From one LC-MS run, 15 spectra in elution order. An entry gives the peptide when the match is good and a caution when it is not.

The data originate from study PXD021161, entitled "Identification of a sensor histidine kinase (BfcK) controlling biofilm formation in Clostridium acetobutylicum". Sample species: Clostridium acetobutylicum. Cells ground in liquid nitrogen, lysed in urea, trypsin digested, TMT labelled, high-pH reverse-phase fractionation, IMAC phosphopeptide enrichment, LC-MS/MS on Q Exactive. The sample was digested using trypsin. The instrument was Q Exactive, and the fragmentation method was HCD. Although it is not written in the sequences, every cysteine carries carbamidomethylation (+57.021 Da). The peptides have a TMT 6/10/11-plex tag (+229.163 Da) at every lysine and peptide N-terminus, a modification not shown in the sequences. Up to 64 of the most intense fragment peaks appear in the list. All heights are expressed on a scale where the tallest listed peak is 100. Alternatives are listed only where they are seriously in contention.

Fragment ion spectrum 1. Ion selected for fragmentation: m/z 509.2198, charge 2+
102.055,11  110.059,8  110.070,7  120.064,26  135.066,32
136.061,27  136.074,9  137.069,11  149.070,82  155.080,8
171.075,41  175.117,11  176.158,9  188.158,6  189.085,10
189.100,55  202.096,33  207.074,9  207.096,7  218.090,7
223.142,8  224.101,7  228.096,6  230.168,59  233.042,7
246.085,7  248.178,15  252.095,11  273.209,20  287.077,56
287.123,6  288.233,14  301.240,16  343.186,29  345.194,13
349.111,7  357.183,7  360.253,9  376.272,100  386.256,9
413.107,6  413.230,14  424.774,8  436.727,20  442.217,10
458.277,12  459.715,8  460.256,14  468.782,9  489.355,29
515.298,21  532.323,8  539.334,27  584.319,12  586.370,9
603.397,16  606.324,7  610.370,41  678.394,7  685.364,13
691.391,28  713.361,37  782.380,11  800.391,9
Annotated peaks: y_1+ +T at 120.06, y_2+ +S at 207.10, b_1+ +D at 345.19, b_2+ +I at 458.28, b_3+ +G at 515.30, y_1-H2O+ at 102.06, y_2-H2O+ at 189.09, b_4-H3PO4+ at 584.32, b_5-H3PO4+ at 713.36, b_6-H3PO4+ at 800.39, intact tag at 230.17
Hits:
1. DIGS[Phospho]EST (prob. 0.80)
2. something else (prob. 0.20)

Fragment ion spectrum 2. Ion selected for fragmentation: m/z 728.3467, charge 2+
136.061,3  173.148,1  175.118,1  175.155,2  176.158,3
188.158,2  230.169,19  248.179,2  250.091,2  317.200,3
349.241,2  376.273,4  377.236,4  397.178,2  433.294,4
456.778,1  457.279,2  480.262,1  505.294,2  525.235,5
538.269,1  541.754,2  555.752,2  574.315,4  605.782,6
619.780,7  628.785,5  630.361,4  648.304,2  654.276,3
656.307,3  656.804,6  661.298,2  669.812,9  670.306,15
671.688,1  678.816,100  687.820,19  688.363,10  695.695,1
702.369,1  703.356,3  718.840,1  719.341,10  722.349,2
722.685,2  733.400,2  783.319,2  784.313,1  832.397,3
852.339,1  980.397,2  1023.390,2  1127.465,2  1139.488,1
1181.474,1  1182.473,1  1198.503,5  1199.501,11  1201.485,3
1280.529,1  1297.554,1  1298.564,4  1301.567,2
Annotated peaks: y_1+ +K at 376.27, y_2+ +G at 433.29, y_5+ +GNE at 733.40, y_7+ +YY[Phospho] at 1139.49, b_1+ +S at 317.20, b_2+ +Y at 480.26, b_6+ at 1023.39, precursor-H2O++ at 719.34, intact tag at 230.17
Hits:
1. SYY[Phospho]GNEGK (prob. 0.60)
2. something else (prob. 0.40)

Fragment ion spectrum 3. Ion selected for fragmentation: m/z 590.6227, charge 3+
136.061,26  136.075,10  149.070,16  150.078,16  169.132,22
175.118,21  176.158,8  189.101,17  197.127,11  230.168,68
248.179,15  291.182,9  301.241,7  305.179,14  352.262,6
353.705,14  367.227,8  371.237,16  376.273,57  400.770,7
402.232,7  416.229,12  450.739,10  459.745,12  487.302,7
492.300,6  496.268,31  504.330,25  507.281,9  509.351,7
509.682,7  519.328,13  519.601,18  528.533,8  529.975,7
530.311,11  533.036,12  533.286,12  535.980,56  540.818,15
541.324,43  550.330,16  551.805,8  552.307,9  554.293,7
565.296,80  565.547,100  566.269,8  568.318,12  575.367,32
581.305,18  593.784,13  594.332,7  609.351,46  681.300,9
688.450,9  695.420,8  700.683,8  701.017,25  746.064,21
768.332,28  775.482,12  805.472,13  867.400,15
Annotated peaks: no assignments
Hits: unidentified

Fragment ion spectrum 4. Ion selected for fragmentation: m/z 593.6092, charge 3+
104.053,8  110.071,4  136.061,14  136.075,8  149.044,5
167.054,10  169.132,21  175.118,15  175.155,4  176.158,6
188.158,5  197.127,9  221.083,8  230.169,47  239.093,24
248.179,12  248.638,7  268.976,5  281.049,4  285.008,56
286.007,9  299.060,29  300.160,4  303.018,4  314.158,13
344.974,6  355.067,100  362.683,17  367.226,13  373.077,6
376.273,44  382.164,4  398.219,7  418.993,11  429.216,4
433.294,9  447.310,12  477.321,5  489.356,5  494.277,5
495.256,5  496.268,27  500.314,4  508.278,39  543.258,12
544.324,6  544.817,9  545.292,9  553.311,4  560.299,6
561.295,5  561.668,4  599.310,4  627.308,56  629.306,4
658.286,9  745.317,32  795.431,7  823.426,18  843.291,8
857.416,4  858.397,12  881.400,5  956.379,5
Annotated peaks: y_1+ +R at 175.12, y_7+ at 843.29, y_8+ +I at 956.38, b_1+ +H at 367.23, b_2+ +E at 496.27, b_2++ at 248.64, b_3+ +M at 627.31, b_3++ at 314.16, b_4++ +P at 362.68, b_5+ +V at 823.43, y_4-H2O+ at 429.22, y_5-H2O+ at 543.26, y_6-H2O+ at 658.29, y_7-H3PO4+ at 745.32, y_8-H3PO4+ at 858.40, a_3+ at 599.31, a_5+ at 795.43, imm. M at 104.05, imm. H at 110.07, intact tag at 230.17
Hits:
1. HEMPVIS[Phospho]N[Deamidated]NSANR (prob. 0.20)
2. HEMPVIS[Phospho]NN[Deamidated]SANR (prob. 0.15)
3. HEMPVIS[Phospho]NNSAN[Deamidated]R (prob. 0.05)
4. something else (prob. 0.60)

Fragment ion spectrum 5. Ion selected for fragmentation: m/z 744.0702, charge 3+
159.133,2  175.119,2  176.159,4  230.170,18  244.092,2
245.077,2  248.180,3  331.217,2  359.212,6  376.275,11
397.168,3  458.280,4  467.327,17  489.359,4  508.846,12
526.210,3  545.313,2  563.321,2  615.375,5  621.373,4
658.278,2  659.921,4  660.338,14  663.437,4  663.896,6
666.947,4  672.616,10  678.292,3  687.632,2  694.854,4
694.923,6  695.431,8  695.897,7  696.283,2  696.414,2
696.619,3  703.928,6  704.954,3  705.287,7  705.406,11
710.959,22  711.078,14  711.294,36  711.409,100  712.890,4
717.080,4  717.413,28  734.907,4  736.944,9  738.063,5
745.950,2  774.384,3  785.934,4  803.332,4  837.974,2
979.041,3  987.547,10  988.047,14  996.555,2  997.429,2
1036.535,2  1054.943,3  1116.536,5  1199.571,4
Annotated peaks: y_1+ +K at 376.28, y_2+ +L at 489.36, y_4++ +SK at 467.33, y_9++ at 785.93, b_1+ +E at 359.21, b_2+ +V at 458.28, b_3+ +S at 545.31, b_4+ +N[Deamidated] at 660.34, b_5+ +N at 774.38, b_8+ +IND at 1116.54, y_5-H3PO4++ at 508.85, y_9-H3PO4++ at 736.94, y_11-H3PO4++ at 837.97, b_9-H3PO4+ at 1199.57, a_1+ at 331.22, precursor-H3PO4+++ at 711.41, precursor-H2O+++ at 738.06, intact tag at 230.17
Hits:
1. EVSN[Deamidated]NINDT[Phospho]SKLK (prob. 0.75)
2. something else (prob. 0.25)

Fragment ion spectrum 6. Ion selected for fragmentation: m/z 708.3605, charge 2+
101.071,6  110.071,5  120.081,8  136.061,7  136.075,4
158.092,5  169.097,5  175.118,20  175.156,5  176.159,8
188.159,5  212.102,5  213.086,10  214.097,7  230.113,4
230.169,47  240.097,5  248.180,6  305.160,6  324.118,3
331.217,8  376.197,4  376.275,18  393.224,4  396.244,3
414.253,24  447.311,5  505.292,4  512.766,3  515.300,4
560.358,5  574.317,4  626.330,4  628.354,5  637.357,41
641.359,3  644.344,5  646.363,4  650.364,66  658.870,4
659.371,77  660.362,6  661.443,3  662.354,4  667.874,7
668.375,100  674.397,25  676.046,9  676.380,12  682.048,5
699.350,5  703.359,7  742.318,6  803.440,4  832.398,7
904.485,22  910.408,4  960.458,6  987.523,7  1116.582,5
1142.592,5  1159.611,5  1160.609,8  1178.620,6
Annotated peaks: y_1+ +R at 175.12, y_3+ +AF at 393.22, y_6+ +PAI at 674.40, y_7+ +E at 803.44, y_8+ +T at 904.49, b_1+ +T at 331.22, b_4+ +T[Phospho]TE at 742.32, b_6+ +PA at 910.41, y_1-NH3+ at 158.09, y_2-NH3+ at 305.16, y_3-NH3+ at 376.20, y_9-H3PO4+ at 987.52, b_2-H3PO4+ at 414.25, b_3-H3PO4+ at 515.30, b_4-H3PO4+ at 644.34, precursor-H3PO4++ at 659.37, precursor-H2O++ at 699.35, imm. F at 120.08, intact tag at 230.17
Hits:
1. TT[Phospho]TEPAIAFR (prob. 0.98)
Calculated mass: 1414.7060 Da
Share of listed intensity explained: 39%
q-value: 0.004

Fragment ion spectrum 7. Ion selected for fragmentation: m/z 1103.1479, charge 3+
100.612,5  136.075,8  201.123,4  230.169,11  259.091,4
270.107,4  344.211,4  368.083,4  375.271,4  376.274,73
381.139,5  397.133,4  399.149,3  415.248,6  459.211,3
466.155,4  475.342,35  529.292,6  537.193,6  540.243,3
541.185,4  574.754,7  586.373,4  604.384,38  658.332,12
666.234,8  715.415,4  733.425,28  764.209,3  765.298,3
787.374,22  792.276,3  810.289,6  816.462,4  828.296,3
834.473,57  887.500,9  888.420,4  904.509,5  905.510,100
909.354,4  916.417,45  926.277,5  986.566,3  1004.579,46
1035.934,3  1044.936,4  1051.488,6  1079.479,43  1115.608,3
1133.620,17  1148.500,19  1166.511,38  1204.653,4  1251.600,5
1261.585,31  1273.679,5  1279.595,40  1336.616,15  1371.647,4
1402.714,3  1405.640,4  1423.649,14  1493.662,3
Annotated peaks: y_1+ +K at 376.27, y_2+ +V at 475.34, y_3+ +E at 604.38, y_4+ +E at 733.43, y_5+ +T at 834.47, y_6+ +A at 905.51, y_7+ +V at 1004.58, y_8+ +E at 1133.62, y_9+ +A at 1204.65, y_10+ +S[Phospho] at 1371.65, b_1+ +N at 344.21, b_2+ +A at 415.25, b_3+ +N at 529.29, b_4+ +E at 658.33, b_5+ +E at 787.37, b_6+ +E at 916.42, b_7+ +Y at 1079.48, b_8+ +S at 1166.51, b_9+ +I at 1279.60, b_10+ +G at 1336.62, b_11+ +S at 1423.65, y_3-H2O+ at 586.37, y_4-H2O+ at 715.42, y_5-H2O+ at 816.46, y_6-H2O+ at 887.50, y_7-H2O+ at 986.57, y_8-H2O+ at 1115.61, y_10-H3PO4+ at 1273.68, y_11-H3PO4+ at 1402.71, b_8-H2O+ at 1148.50, b_9-H2O+ at 1261.59, b_11-H2O+ at 1405.64, b_12-NH3+ at 1493.66, a_6+ at 888.42, a_7+ at 1051.49, a_9+ at 1251.60, int. SI at 201.12, int. EE at 259.09, int. ES[Phospho]A at 368.08, imm. Y at 136.08, intact tag at 230.17
Hits:
1. NANEEEYSIGSSS[Phospho]EES[Phospho]AEVATEEVK as its M+1 isotope (prob. 0.70)
2. NANEEEYSIGSS[Phospho]SEES[Phospho]AEVATEEVK as its M+1 isotope (prob. 0.20)

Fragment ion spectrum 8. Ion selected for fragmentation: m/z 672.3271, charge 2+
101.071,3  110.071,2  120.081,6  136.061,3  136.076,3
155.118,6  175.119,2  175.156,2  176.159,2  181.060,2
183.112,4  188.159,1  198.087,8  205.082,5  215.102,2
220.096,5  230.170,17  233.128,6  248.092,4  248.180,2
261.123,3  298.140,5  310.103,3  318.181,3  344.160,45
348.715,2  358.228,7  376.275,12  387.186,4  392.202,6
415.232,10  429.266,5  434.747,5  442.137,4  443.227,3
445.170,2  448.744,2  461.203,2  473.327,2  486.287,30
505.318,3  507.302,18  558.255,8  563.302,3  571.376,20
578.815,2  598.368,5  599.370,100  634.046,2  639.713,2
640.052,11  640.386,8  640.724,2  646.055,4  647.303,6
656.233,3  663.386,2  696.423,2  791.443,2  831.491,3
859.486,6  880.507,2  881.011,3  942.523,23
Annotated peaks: y_2+ +DA at 205.08, b_1+ +Q at 358.23, b_2+ +A at 429.27, b_3+ +G at 486.29, b_4+ +L at 599.37, b_5+ +P at 696.42, b_6+ +Y at 859.49, y_4-H3PO4+ at 387.19, y_6-H3PO4+ at 647.30, b_7-H3PO4+ at 942.52, a_4+ at 571.38, a_6+ at 831.49, int. PYT[Phospho] at 442.14, int. PYT[Phospho]VD at 656.23, imm. Q at 101.07, imm. Y at 136.08, intact tag at 230.17
Hits:
1. QAGLPYT[Phospho]VDA (prob. 0.99)
Calculated mass: 1342.6373 Da
Share of listed intensity explained: 50%
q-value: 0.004

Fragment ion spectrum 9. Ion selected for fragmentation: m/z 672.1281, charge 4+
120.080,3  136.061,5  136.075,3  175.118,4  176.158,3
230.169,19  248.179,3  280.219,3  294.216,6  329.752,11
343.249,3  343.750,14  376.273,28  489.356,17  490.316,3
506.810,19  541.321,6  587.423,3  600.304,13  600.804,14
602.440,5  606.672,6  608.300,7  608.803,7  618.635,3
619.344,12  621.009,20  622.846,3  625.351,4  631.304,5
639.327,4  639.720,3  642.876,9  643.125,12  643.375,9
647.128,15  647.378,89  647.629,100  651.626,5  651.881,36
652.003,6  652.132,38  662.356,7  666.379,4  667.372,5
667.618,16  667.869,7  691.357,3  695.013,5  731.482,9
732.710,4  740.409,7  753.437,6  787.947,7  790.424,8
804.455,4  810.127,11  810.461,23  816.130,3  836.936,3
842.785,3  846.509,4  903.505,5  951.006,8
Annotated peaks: y_1+ +K at 376.27, y_2+ +I at 489.36, y_3+ +I at 602.44, y_4+ +E at 731.48, y_5+ +D at 846.51, y_9++ at 753.44, y_10++ +S[Phospho] at 836.94, b_1+ +K at 587.42, b_1++ at 294.22, b_2++ +V at 343.75, b_5++ +PND at 506.81, b_11+++ at 652.00, b_12+++ +E at 695.01, b_13+++ +I at 732.71, y_10-H3PO4++ at 787.95, y_13-H3PO4++ at 951.01, b_6-H3PO4++ at 541.32, precursor-H3PO4++++ at 647.38, precursor-H2O++++ at 667.37, precursor-NH3++++ at 667.62, intact tag at 230.17, precursor-H3PO4++++ iso1 at 647.63, precursor-NH3++++ iso1 at 667.87
Hits:
1. KVPNDS[Phospho]KGNMDEIIK as its M+1 isotope (prob. 0.99)
Calculated mass: 2683.4791 Da
Share of listed intensity explained: 52%
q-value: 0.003

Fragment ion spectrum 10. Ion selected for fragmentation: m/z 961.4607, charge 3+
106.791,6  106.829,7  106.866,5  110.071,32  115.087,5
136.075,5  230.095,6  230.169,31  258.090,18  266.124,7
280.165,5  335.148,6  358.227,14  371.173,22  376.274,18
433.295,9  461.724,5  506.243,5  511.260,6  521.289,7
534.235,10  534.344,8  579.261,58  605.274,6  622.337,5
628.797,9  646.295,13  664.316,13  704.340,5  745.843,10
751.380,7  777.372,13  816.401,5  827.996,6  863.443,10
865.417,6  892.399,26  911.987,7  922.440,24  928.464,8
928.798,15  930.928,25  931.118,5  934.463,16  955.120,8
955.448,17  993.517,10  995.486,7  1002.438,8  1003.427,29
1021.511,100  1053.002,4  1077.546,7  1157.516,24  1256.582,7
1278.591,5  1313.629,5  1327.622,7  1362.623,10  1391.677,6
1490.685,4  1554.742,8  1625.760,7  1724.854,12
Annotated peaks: y_1+ +K at 376.27, y_2+ +G at 433.30, y_3+ +T at 534.34, y_4+ +Y[Phospho] at 777.37, y_5+ +D at 892.40, y_7+ +HQ at 1157.52, y_7++ at 579.26, y_8+ +V at 1256.58, y_8++ at 628.80, y_9+ +A at 1327.62, y_9++ at 664.32, y_10+ +Y at 1490.69, y_10++ at 745.84, y_13++ +PCL at 930.93, b_1+ +Q at 358.23, b_2+ +Y at 521.29, b_3+ +T at 622.34, b_4+ +E at 751.38, b_6+ +GG at 865.42, b_7+ +G at 922.44, b_8+ +V at 1021.51, b_10+ +PC at 1278.59, b_11+ +L at 1391.68, b_12+ +Y at 1554.74, b_14+ +AV at 1724.85, b_16++ +HQ at 995.49, b_17++ +D at 1053.00, y_6-H2O+ at 1002.44, y_6-NH3+ at 1003.43, a_8+ at 993.52, precursor-H3PO4+++ at 928.46, precursor-H2O+++ at 955.12, precursor-NH3+++ at 955.45, int. PC-CO at 230.10, int. PC at 258.09, int. HQ at 266.12, int. PCL at 371.17, int. PCLY at 534.24, int. PCLYA at 605.27, int. PCLYAV at 704.34, imm. H at 110.07, imm. Y at 136.08, intact tag at 230.17, precursor-H3PO4+++ iso1 at 928.80
Hits:
1. QYTEGGGVPCLYAVHQDY[Phospho]TGK as its M+1 isotope (prob. 0.99)
Calculated mass: 2880.3559 Da
Share of listed intensity explained: 83%
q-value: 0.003

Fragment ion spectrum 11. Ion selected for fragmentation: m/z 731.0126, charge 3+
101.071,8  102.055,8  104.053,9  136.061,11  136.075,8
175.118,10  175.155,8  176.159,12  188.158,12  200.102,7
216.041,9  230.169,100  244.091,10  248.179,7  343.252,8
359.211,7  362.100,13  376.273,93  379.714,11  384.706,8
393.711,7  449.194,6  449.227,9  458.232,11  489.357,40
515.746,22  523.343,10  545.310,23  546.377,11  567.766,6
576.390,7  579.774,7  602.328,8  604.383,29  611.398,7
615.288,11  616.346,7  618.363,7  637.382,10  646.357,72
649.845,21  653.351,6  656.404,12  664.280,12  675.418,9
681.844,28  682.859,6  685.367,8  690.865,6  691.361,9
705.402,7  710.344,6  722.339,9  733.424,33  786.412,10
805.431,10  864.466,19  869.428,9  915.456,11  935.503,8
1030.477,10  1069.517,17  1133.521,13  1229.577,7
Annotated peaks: y_1+ +K at 376.27, y_2+ +I at 489.36, y_3+ +D at 604.38, y_4+ +E at 733.42, y_5+ +M at 864.47, y_6+ +A at 935.50, b_1+ +I at 343.25, b_4+ +GSE at 616.35, b_5-H3PO4+ at 685.37, b_6-H3PO4+ at 786.41, b_7-H3PO4+ at 915.46, b_8-H3PO4+ at 1030.48, b_10-H3PO4+ at 1229.58, imm. Q at 101.07, imm. E at 102.06, imm. M at 104.05, intact tag at 230.17
Hits:
1. IGSES[Phospho]TEDQAMEDIK (prob. 0.75)
2. IGSEST[Phospho]EDQAMEDIK (prob. 0.20)

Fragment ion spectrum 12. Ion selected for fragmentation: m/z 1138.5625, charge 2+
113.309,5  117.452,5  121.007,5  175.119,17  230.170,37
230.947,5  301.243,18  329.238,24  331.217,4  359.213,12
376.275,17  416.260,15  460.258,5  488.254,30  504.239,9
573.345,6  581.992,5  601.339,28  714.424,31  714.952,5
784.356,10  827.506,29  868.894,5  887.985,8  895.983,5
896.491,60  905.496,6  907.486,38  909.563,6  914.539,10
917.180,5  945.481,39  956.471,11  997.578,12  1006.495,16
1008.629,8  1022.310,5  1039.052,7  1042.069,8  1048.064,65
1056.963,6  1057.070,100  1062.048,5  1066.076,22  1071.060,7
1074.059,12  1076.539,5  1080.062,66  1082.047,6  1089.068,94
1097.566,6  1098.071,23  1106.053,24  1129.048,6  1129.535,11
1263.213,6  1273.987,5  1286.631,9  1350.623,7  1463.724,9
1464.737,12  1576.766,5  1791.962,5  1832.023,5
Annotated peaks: y_1+ +R at 175.12, y_4+ +GAI at 416.26, y_10+ at 1006.50, b_1+ +E at 359.21, b_2+ +E at 488.25, b_3+ +I at 601.34, b_4+ +L at 714.42, b_5+ +L at 827.51, b_6+ +S at 914.54, y_14-H3PO4+ at 1350.62, y_15-H3PO4+ at 1463.72, b_7-H2O+ at 997.58, a_1+ at 331.22, a_2+ at 460.26, a_3+ at 573.35, precursor-H3PO4++ at 1089.07, precursor-CH4SO++ at 1106.05, precursor-H2O++ at 1129.05, precursor-NH3++ at 1129.54, intact tag at 230.17, y_15-H3PO4+ iso1 at 1464.74
Hits:
1. EEILLSTSS[Phospho]GSGLM[Oxidation]EGAIR as its M+1 isotope (prob. 0.40)
2. EEILLST[Phospho]SSGSGLM[Oxidation]EGAIR as its M+1 isotope (prob. 0.25)
3. EEILLSTS[Phospho]SGSGLM[Oxidation]EGAIR as its M+1 isotope (prob. 0.25)

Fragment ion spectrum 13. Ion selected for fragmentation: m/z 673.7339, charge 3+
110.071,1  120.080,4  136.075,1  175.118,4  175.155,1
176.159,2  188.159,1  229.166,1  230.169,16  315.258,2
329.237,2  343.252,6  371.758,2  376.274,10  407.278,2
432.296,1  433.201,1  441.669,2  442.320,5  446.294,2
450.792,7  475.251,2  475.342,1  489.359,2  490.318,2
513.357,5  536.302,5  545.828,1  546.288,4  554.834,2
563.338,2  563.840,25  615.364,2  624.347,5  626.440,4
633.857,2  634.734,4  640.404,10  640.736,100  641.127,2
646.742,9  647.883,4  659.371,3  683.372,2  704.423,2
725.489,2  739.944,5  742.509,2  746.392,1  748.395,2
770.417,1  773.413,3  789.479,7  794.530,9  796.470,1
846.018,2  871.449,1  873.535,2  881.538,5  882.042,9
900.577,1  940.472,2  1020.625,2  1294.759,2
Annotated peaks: y_1+ +R at 175.12, y_4+ +PIK at 742.51, y_4++ at 371.76, y_5++ +A at 407.28, y_6+ +S at 900.58, y_6++ at 450.79, y_8++ +PE at 563.84, b_1+ +L at 343.25, b_2+ +V at 442.32, b_3+ +A at 513.36, b_4+ +I at 626.44, y_4-NH3+ at 725.49, y_8-H2O++ at 554.83, y_10-H3PO4+ at 1294.76, y_10-H3PO4++ at 647.88, y_11-H3PO4++ at 704.42, y_12-H3PO4++ at 739.94, y_13-H3PO4++ at 789.48, b_6-H3PO4+ at 794.53, b_8-H3PO4+ at 1020.63, a_1+ at 315.26, precursor-H3PO4+++ at 640.74, intact tag at 230.17
Hits:
1. LVAIVS[Phospho]PESAPIKR as its M+1 isotope (prob. 0.99)
Calculated mass: 2017.1743 Da
Share of listed intensity explained: 65%
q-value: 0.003

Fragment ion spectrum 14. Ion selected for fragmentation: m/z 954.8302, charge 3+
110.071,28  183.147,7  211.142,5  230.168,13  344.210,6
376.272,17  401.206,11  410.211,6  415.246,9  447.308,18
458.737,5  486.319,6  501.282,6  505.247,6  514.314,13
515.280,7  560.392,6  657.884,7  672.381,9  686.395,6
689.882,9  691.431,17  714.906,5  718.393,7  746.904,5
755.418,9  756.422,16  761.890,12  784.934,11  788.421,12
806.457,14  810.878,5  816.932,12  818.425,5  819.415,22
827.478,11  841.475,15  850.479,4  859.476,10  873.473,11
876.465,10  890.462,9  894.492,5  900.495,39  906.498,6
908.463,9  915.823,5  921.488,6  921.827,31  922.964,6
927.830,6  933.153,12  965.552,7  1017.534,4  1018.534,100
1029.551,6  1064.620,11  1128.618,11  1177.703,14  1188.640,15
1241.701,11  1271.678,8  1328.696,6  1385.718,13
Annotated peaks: y_1+ +K at 376.27, y_2+ +A at 447.31, y_3+ +I at 560.39, y_4+ +M at 691.43, y_5+ +D at 806.46, y_6+ +D at 921.49, y_7+ +P at 1018.53, y_9+ +GI at 1188.64, y_13++ at 810.88, b_1+ +N at 344.21, b_2+ +A at 415.25, b_3+ +V at 514.31, b_5+ +GT at 672.38, b_6+ +M[Oxidation] at 819.42, b_8+ +PL at 1029.55, b_9+ +V at 1128.62, b_10+ +L at 1241.70, b_11++ +H at 689.88, b_12++ +G at 718.39, b_13++ +G at 746.90, y_10-H3PO4+ at 1271.68, y_11-H3PO4+ at 1328.70, y_12-H3PO4+ at 1385.72, y_13-H3PO4++ at 761.89, y_14-H3PO4++ at 818.43, b_6-CH4SO+ at 755.42, b_8-CH4SO+ at 965.55, b_9-CH4SO+ at 1064.62, b_10-CH4SO+ at 1177.70, b_14-H3PO4++ at 788.42, b_15-H3PO4++ at 816.93, b_16-H3PO4++ at 873.47, a_3+ at 486.32, precursor-H3PO4+++ at 921.83, precursor-CH4SO+++ at 933.15, int. PL-CO at 183.15, int. PL at 211.14, imm. H at 110.07, intact tag at 230.17, b_6-CH4SO+ iso1 at 756.42
Hits:
1. NAVGTM[Oxidation]PLVLHGGT[Phospho]GIPDDMIAK as its M+1 isotope (prob. 0.99)
Calculated mass: 2860.4634 Da
Share of listed intensity explained: 72%
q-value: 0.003

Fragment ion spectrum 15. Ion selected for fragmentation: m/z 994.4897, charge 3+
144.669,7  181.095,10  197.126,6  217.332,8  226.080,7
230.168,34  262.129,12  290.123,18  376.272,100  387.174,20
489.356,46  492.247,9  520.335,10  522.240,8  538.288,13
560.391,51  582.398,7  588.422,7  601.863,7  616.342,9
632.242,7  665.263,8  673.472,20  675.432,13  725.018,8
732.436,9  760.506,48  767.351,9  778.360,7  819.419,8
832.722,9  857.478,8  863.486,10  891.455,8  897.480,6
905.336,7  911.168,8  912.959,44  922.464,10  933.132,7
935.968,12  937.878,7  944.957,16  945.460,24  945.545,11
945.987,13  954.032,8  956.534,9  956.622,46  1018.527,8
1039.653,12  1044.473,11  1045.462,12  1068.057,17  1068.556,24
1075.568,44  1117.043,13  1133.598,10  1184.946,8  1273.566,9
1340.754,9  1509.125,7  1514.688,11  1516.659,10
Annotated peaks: y_1+ +K at 376.27, y_2+ +I at 489.36, y_3+ +W at 675.43, y_5+ +GM at 863.49, y_7+ +PD at 1075.57, y_7++ at 538.29, b_7+ at 1044.47, b_11+ at 1514.69, intact tag at 230.17
Hits:
1. NLDENNDVENQPT[Phospho]IPDGMWIK as its M+1 isotope (prob. 0.35)
2. N[Deamidated]LDENNDVENQPT[Phospho]IPDGMWIK (prob. 0.15)
3. NLDENN[Deamidated]DVENQPT[Phospho]IPDGMWIK (prob. 0.05)
4. something else (prob. 0.45)